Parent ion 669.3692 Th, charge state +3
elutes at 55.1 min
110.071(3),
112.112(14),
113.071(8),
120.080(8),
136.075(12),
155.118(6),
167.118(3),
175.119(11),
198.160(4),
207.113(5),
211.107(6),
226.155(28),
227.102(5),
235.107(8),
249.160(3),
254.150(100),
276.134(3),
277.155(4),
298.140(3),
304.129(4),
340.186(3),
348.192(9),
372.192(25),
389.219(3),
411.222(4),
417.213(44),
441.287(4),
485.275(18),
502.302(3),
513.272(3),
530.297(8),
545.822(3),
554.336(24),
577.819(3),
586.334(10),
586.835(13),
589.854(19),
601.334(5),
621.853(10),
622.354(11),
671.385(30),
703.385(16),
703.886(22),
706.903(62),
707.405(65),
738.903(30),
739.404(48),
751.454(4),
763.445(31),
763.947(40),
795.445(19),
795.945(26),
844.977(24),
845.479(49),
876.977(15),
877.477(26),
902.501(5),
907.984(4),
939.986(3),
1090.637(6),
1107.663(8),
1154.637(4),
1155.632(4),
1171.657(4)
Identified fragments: b2 at 254.150, y13-CH4SO++ isotope at 707.405, y13-CH4SO++ at 706.903, y13++ isotope at 739.404, b3 at 417.213, y14-CH4SO++ isotope at 763.947, y14-CH4SO++ at 763.445, y12-CH4SO++ at 671.385, y13++ at 738.903, a2 at 226.155, y14++ isotope at 795.945, y15++ isotope at 877.477, y10-CH4SO++ at 554.336, y15-CH4SO++ at 844.977, y12++ isotope at 703.886, y11-CH4SO++ at 589.854, y14++ at 795.445, y12++ at 703.385, y15++ at 876.977, a1 at 112.112, y10++ isotope at 586.835, immonium Y at 136.075, y11++ isotope at 622.354, y1 at 175.119, y10++ at 586.334, y11++ at 621.853, YLA internal at 348.192, b4 at 530.297, y10-CH4SO at 1107.663, b5 at 601.334, b16-NH3++ at 907.984, y10-NH3 isotope at 1155.632, y10-NH3 at 1154.637, APEI internal at 411.222, y10 at 1171.657, a3 at 389.219, b4-NH3 at 513.272, y10-NH3++ at 577.819, a4 at 502.302, PEI internal at 340.186, APE internal at 298.140
Interpretation: [Delta:H(2)C(2)]-INYLAYAPEIAAVM[Oxidation]LRR
Certainty: very low, 35%
Competing matches: other (moderate, 65%)
Measured neutral mass: 2005.086 Da

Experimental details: Material from Prevotella intermedia ATCC 25611 = DSM 20706 was analysed. Experimental condition: strain: ATCC 25611; medium: brain-heart infusion and tryptic soy broth with hemin, vitamin K and cysteine; time: 24 h growth. Protease for the digest: trypsin. Run on Orbitrap Fusion Lumos.